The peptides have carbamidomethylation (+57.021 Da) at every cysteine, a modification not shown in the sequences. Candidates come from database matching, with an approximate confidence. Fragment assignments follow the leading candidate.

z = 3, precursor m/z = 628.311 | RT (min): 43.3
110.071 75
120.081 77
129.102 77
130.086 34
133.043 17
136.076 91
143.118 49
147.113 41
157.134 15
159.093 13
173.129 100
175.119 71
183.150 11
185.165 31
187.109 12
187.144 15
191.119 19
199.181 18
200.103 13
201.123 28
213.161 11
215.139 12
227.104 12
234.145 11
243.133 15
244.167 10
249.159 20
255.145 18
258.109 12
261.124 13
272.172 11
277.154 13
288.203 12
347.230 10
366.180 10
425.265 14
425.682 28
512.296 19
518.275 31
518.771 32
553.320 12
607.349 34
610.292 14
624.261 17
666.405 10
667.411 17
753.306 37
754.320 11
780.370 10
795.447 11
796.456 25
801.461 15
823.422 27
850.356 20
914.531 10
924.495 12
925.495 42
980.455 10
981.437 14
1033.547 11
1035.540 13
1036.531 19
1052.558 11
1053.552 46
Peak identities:
147.113,y1 +K
234.145,y2 +S
347.230,y3 +L
607.349,y5 +PY
823.422,y7 +SE
1033.547,y9 +PL
366.180,b3 +LDH
624.261,b5 +EE
753.306,b6 +E
850.356,b7 +P
425.682,b7 2+
129.102,y1-H2O
130.086,y1-NH3
201.123,a2
110.071,imm(H)
136.076,imm(Y)
Peptide call: LDHEEEPPLSEPYLSK
Est. probability: 0.90
Molecular formula: C84H127N19O30
Theoretical neutral mass: 1881.8996 Da
From protein: Ganglioside induced differentiation associated protein 1 like 1 (GDAP1L1, A0A5F9D9V1)
Order not fixed by the main ion series: L1-H3, P8-L9, S10-E11, P12-Y13

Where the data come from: In terms of species, the sample is from Oryctolagus cuniculus. Experimental condition: material: brain-derived extracellular vesicles. The peptides come from proteins digested with trypsin. Acquired on Orbitrap Exploris 240.